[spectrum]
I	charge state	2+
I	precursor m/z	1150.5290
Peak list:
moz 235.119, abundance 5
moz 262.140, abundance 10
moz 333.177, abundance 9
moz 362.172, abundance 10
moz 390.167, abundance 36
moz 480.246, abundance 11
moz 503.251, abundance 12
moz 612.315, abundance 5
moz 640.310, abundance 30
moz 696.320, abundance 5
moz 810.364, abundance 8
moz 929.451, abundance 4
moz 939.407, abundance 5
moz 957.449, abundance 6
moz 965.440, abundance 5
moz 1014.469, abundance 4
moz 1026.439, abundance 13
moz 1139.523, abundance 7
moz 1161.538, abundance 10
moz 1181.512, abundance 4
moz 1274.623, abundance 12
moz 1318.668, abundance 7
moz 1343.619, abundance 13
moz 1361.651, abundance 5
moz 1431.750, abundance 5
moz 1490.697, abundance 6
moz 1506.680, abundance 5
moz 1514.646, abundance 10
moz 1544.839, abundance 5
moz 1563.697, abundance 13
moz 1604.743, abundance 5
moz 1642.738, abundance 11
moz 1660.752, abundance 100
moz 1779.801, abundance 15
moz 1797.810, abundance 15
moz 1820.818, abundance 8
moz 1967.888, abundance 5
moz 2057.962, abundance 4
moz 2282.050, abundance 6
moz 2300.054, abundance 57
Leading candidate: (+27.99)-VDFIHPGYGFLSENSEFADK [85%]
PTMs: formylation on the N-terminus | Formula: C106H146N24O34 | Calculated mass: 2299.0433 Da | Cleavages seen: 16 of 19 | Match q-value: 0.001 | Residues the ladder does not order: V1-D2, S15-E16, D19-K20
Matched peaks: 235.119 (int HP); 262.140 (y(2)); 333.177 (y(3)); 362.172 (a(3)); 390.167 (b(3)); 480.246 (y(4)); 503.251 (b(4)); 612.315 (a(5)); 640.310 (b(5)); 696.320 (y(6)); 810.364 (y(7)); 929.451 (a(8)); 939.407 (y(8)); 957.449 (b(8)); 1014.469 (b(9)); 1026.439 (y(9)); 1139.523 (y(10)); 1161.538 (b(10)); 1274.623 (b(11)); 1343.619 (y(12)); 1361.651 (b(12)); 1490.697 (b(13)); 1506.680 (y(13)); 1563.697 (y(14)); 1604.743 (b(14)); 1642.738 (y(15)-H2O); 1660.752 (y(15)); 1779.801 (y(16)-H2O); 1797.810 (y(16)); 1820.818 (b(16)); 1967.888 (b(17)); 2057.962 (y(18)); 2300.054 (prec)

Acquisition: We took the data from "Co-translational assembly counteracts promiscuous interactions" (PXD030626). In terms of species, the sample is from Saccharomyces cerevisiae. Sample conditions: material: affinity pull-down eluate. Enzyme: trypsin. Analysis was carried out on Orbitrap Fusion Lumos. These are deconvoluted peaks, so an ion of higher charge, the precursor included, can appear at its 1+ m/z.